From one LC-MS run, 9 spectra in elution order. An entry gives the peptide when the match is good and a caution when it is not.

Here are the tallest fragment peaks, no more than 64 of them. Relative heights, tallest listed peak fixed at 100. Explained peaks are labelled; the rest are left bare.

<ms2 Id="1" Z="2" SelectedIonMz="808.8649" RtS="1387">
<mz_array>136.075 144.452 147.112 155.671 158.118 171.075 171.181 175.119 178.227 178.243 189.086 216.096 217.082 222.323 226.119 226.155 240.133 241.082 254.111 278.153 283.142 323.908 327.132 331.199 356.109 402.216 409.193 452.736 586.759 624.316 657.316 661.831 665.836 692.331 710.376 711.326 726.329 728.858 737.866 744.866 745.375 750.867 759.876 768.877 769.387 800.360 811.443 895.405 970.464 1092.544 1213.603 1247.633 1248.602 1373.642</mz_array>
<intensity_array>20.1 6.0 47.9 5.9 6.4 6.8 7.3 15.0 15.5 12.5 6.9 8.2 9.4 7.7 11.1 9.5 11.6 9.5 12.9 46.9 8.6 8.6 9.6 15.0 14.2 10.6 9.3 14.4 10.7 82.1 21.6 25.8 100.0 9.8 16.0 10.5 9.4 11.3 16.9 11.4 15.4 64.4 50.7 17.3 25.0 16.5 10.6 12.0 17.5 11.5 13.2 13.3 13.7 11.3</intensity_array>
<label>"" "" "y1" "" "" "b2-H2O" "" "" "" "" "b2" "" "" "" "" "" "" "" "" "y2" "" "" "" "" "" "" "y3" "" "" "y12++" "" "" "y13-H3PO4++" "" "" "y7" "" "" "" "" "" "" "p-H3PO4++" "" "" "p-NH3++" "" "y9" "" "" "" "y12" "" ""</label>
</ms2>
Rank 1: TST[+79.9663]PVRSPGGSTMMK, probability 0.98
PTMs: phosphorylation on T3; Molecular formula: C62H110N19O25PS2; Matched intensity: 41%; Protein: Paralemmin-1 (Palm, Q9Z0P4); Residues whose order the peaks leave open: T1-S2, P4-R6, S7-P8, G9-T12

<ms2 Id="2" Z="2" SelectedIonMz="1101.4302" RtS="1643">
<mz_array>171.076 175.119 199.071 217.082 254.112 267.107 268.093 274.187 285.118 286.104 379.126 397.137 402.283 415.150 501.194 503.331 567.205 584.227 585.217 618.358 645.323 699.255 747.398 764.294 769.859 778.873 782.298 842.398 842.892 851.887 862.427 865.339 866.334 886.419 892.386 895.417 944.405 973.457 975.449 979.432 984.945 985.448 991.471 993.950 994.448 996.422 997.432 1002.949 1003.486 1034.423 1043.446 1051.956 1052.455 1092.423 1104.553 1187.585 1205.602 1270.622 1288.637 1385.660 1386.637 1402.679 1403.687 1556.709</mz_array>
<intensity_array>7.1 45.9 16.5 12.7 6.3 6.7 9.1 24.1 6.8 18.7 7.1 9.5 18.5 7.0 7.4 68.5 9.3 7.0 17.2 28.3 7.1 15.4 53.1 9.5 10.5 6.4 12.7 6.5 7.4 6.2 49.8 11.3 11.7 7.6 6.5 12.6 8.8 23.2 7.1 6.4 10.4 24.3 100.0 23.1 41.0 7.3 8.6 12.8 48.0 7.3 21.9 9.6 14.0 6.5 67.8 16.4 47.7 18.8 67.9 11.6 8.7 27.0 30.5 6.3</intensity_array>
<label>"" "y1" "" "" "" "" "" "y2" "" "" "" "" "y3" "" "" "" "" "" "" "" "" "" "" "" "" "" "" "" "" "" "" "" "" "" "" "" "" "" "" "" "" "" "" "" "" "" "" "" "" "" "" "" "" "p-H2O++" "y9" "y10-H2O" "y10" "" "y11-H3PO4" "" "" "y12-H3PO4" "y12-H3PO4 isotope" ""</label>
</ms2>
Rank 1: GS[+79.9663]TESC[+57.0215]NT[+79.9663]TTEDEDLKVR, probability 0.20 / GST[+79.9663]ESC[+57.0215]NT[+79.9663]TTEDEDLKVR, probability 0.20 / GSTES[+79.9663]C[+57.0215]NT[+79.9663]TTEDEDLKVR, probability 0.15 / GS[+79.9663]TESC[+57.0215]NTT[+79.9663]TEDEDLKVR, probability 0.10
The site of the modification is ambiguous.

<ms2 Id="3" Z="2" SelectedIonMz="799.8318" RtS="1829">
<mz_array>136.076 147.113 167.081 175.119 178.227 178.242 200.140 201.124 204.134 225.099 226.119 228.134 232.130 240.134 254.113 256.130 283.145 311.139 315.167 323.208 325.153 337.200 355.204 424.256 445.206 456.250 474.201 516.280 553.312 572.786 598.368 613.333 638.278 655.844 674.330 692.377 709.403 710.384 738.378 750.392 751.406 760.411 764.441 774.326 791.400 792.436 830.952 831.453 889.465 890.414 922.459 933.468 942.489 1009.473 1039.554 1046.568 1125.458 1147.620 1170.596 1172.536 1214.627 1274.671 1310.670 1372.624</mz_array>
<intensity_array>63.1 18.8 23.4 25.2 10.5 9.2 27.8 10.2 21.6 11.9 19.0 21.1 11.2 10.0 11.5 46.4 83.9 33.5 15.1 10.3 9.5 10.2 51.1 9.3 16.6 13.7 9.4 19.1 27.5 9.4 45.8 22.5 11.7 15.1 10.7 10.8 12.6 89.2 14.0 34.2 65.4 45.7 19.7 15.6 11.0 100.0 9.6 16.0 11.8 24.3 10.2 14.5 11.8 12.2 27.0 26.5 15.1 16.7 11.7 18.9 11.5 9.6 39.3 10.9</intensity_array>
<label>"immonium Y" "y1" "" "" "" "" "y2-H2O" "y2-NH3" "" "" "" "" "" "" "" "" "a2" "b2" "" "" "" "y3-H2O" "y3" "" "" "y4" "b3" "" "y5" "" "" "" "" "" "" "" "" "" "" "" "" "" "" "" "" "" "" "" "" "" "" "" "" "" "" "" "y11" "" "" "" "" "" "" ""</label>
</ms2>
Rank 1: FYYSSGSSS[+79.9663]PTHAK, probability 0.35 / FYYSSGSS[+79.9663]SPTHAK, probability 0.15 / FYYSSGS[+79.9663]SSPTHAK, probability 0.15 / FYYS[+79.9663]SGSSSPTHAK, probability 0.10
The site of the modification is ambiguous.

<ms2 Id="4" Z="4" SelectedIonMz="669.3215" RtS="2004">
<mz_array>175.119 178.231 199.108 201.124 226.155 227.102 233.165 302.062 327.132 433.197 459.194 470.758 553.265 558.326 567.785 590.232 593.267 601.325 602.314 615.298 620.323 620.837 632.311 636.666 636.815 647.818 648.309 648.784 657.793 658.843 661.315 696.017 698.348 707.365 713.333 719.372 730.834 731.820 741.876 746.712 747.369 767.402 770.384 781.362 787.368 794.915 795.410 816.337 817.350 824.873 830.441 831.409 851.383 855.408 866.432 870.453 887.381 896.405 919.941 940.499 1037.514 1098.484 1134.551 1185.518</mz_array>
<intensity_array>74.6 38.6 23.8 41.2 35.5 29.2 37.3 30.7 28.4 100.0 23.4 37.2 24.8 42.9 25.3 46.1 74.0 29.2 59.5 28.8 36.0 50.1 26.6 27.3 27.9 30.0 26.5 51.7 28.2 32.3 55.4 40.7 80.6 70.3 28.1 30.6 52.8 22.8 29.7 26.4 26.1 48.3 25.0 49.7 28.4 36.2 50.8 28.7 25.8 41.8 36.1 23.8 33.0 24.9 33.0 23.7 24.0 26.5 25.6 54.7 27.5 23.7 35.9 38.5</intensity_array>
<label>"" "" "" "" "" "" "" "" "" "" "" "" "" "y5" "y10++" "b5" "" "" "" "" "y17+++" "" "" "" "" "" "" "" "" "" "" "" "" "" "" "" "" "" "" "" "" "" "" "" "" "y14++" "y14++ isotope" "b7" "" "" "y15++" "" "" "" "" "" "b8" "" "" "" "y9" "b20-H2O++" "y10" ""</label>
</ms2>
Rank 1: M[+15.9949]PMVDPEAQAPTKQPPKSS[+79.9663]PNTVK, probability 0.60 / M[+15.9949]PMVDPEAQAPTKQPPKS[+79.9663]SPNTVK, probability 0.15 / MPM[+15.9949]VDPEAQAPTKQPPKS[+79.9663]SPNTVK, probability 0.15
The site of the modification is ambiguous.
Protein: Muscarinic acetylcholine receptor M1 (Chrm1, P12657)

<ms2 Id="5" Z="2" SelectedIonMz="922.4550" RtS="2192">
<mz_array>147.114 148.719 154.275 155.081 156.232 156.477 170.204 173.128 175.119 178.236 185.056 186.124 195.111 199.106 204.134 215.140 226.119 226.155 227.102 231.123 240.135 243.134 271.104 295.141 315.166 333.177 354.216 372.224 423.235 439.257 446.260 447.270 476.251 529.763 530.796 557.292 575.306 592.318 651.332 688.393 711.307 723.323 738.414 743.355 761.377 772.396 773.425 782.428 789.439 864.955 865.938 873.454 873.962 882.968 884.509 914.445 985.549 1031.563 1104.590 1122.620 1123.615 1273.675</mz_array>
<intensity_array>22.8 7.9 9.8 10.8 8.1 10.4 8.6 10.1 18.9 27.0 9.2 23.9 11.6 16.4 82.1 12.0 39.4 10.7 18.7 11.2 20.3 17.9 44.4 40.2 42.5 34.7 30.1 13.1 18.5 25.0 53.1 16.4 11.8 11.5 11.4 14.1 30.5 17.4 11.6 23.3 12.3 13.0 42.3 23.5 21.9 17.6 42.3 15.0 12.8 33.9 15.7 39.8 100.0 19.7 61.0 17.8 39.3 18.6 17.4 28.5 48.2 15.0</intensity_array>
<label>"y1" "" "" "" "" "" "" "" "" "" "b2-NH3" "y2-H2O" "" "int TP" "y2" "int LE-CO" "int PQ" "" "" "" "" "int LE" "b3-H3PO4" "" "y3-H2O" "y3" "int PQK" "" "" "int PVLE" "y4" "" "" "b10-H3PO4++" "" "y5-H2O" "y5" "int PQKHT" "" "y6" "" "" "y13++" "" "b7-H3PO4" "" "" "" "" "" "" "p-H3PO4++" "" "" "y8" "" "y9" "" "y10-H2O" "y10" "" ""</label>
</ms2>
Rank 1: SNS[+79.9663]PQKHTPVLELEGK, probability 0.80 / S[+79.9663]NSPQKHTPVLELEGK, probability 0.20
The site of the modification is ambiguous.
Protein: Adenylyl cyclase-associated protein 2 (Cap2, Q9CYT6)

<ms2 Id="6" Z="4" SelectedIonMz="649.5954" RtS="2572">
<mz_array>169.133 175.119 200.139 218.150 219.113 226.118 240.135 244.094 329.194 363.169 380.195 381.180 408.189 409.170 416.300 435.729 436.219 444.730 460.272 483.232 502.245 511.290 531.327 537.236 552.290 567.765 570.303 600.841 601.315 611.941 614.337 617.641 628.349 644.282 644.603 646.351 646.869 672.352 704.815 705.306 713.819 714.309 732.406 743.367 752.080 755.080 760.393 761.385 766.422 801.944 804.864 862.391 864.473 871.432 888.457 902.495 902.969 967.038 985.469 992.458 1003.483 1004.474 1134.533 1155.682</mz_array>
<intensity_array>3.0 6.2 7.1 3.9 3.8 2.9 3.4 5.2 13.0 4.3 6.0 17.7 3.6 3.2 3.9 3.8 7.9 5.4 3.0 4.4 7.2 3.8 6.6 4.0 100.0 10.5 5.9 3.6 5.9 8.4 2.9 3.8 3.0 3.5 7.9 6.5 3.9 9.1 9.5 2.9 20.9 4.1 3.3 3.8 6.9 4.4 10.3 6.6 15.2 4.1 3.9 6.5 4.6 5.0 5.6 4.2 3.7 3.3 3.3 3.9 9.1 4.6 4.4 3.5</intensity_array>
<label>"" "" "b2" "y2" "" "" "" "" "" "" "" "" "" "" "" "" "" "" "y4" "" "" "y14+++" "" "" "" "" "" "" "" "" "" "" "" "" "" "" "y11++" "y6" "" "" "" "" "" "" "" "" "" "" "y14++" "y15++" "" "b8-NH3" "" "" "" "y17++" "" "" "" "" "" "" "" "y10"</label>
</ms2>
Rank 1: AKTS[+79.9663]PVKSNAPAAHLEIKPDELAK, probability 0.70 / AKT[+79.9663]SPVKSNAPAAHLEIKPDELAK, probability 0.10 / AKTSPVKS[+79.9663]NAPAAHLEIKPDELAK, probability 0.05
The site of the modification is ambiguous.
Protein: SPATS2-like protein (Spats2l, Q91WJ7)

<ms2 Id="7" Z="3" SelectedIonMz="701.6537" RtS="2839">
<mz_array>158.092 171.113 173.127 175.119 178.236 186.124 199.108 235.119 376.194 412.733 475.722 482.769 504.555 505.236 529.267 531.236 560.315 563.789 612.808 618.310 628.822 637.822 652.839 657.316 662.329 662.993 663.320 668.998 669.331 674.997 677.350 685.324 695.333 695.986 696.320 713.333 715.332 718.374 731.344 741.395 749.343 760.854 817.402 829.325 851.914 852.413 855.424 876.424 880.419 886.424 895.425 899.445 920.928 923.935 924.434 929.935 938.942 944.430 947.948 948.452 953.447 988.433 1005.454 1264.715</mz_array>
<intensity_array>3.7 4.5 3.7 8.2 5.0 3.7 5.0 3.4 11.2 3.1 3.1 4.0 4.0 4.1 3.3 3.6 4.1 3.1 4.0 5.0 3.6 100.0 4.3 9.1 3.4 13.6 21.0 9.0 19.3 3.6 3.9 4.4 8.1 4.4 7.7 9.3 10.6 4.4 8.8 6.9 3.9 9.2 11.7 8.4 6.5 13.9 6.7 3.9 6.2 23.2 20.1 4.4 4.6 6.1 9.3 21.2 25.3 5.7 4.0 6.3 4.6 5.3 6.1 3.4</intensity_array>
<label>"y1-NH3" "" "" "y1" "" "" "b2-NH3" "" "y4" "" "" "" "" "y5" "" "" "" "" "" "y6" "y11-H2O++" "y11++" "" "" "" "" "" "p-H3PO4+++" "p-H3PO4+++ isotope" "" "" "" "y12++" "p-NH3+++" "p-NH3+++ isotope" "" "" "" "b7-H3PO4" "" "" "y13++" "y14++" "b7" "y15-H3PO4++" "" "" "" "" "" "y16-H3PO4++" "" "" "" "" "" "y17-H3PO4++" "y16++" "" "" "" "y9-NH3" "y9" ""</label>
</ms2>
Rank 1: KSSS[+79.9663]LMDIREEELEGGSR, probability 0.90 / KSS[+79.9663]SLMDIREEELEGGSR, probability 0.10
The site of the modification is ambiguous.
PTMs: phosphorylation on S4; Molecular formula: C81H140N25O36PS; Matched intensity: 52%; Protein: Alsin (Als2, Q920R0); Residues whose order the peaks leave open: K1-S2, S3-S4, I8-R9, G15-S17

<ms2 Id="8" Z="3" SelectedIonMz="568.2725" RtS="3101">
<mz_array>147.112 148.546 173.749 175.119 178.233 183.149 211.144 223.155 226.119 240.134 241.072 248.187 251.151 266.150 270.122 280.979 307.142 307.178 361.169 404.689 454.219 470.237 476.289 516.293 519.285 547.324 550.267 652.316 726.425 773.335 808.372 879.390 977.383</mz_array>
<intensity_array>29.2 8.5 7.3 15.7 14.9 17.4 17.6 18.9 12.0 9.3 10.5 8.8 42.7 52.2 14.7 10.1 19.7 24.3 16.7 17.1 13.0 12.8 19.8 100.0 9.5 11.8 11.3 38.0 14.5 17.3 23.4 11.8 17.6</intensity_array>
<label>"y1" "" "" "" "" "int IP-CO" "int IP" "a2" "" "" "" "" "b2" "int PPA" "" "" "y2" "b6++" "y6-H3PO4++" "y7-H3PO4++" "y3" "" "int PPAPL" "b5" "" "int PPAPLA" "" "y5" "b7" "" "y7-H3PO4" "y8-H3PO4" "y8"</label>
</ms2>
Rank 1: HIPPAPLASS[+79.9663]PTFC[+57.0215]K, probability 0.95
PTMs: phosphorylation on S10 and carbamidomethylation on C14; Molecular formula: C74H116N19O23PS; Matched intensity: 76%; Protein: Voltage-gated potassium channel KCNC2 (Kcnc2, Q14B80); Residues whose order the peaks leave open: H1-I2, P3-A5, A8-S10, P11-T12

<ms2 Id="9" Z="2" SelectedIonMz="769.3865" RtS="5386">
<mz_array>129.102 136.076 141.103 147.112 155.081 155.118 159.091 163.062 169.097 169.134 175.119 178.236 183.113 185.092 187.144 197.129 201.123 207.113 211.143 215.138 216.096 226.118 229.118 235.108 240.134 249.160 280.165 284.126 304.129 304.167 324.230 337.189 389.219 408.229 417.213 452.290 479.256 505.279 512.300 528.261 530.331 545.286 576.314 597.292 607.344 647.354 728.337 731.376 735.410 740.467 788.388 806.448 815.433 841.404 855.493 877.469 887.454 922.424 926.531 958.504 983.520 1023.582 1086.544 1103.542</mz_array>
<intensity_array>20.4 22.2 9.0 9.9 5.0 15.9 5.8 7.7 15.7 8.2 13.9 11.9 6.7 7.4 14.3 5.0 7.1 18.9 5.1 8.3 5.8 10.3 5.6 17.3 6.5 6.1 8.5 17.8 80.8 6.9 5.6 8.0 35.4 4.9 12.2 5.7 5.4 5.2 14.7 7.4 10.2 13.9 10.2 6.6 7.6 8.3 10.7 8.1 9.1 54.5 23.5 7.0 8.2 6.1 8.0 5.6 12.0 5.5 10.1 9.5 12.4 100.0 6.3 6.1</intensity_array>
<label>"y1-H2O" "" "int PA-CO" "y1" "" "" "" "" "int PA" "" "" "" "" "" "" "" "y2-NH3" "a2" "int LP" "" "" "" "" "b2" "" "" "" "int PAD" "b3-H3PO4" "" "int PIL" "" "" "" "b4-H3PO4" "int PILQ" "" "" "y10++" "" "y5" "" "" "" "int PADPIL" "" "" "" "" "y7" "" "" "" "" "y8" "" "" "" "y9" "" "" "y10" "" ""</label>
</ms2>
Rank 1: SFS[+79.9663]LPADPILQAAK, probability 0.95
PTMs: phosphorylation on S3; Molecular formula: C67H109N16O23P; Matched intensity: 51%; Protein: Protein phosphatase 1 regulatory subunit 3G (Ppp1r3g, Q9CW07); Residues whose order the peaks leave open: S1-F2, S3-L4, P8-I9, L10-A13

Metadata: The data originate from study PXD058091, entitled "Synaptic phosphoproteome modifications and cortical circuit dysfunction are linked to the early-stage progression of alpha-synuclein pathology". The specimen is from Mus musculus. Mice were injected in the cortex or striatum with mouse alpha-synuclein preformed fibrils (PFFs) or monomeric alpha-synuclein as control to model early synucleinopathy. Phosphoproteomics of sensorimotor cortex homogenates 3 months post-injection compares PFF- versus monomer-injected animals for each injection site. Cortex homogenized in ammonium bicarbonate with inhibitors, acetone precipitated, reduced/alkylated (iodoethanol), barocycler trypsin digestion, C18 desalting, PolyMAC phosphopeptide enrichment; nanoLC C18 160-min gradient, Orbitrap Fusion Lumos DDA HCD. Conditions of this sample: strain: C57; material: sensorimotor cortex homogenate; treatment: monomeric alpha-synuclein (control); time: 3 months post-injection; extract: phosphopeptide enrichment (PolyMAC). Peptides were produced with trypsin as the protease. Spectra were recorded on Orbitrap Fusion Lumos using HCD fragmentation.